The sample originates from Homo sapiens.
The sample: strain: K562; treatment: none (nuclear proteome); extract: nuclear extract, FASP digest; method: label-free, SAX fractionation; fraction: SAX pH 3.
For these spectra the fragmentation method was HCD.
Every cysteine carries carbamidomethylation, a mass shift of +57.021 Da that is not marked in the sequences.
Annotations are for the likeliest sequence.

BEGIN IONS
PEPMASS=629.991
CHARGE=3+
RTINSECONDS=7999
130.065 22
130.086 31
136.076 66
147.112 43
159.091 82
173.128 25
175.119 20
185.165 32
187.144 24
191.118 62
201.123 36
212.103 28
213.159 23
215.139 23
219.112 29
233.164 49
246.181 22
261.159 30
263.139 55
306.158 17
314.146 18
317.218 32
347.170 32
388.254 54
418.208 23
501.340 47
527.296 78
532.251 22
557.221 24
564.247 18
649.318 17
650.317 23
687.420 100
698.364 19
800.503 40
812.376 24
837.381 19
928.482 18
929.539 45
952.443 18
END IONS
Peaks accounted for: {"y1-NH3": 130.086, "y1": 147.112, "imm. W": 159.091, "a2": 191.118, "int. NP": 212.103, "b2": 219.112, "y2": 246.181, "int. QAN": 314.146, "y3": 317.218, "b3": 347.170, "y4": 388.254, "b4": 418.208, "y5": 501.340, "b5": 532.251, "int. PNSEE": 557.221, "y6": 687.420, "y7": 800.503, "b8-H2O": 812.376, "y8": 929.539}
Proposed peptide: AFQANPNSEEIWLAAVK (secure, 99%)
Molecular formula: C86H130N22O26; Calculated mass: 1886.9527 Da; Bond coverage: 12 of 16; Residues whose order the peaks leave open: A1-F2, P6-E9